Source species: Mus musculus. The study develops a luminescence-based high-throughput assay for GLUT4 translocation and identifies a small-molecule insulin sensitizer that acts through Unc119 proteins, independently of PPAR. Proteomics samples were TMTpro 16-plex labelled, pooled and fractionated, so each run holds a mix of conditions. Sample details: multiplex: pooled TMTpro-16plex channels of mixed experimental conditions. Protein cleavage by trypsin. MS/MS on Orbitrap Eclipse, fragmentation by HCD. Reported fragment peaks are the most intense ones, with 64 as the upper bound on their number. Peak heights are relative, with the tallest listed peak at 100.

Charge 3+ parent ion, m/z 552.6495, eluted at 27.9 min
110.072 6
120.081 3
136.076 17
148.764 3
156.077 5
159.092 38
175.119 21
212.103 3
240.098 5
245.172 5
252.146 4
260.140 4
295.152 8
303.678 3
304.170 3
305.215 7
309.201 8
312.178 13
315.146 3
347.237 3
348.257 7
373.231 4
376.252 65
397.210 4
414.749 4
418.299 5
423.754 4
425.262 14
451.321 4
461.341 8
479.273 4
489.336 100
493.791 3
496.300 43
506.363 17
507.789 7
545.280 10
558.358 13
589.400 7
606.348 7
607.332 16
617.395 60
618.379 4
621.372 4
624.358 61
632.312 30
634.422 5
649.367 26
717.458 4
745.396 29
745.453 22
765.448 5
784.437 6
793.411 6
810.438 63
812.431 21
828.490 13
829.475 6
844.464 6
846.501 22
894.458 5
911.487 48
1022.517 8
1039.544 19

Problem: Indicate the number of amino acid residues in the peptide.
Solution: It contains 11 residues.

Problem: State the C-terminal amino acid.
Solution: The residue is arginine (R).

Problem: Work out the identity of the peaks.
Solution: b2 489.34, b1 376.25, y6 810.44, y5 624.36, b3 617.40, y7 911.49, y4 496.30, Imm-W 159.09, b4 745.45, b5 846.50, y1 175.12, y8 1039.54, y5-17 607.33, y3 425.26, y2 312.18, b5-18 828.49, y8-17 1022.52, a2 461.34, y2-17 295.15, a3 589.40, cleaved tag 305.22, a1 348.26, y6-17 793.41, Imm-H 110.07, b5-17 829.48, y7-17 894.46, y6-17(2+) 397.21, y4-17 479.27, a4 717.46, WQ internal 315.15, y5-17(2+) 304.17

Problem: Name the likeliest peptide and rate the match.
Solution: (tmtpro)-ALQQTWQALHR [firm]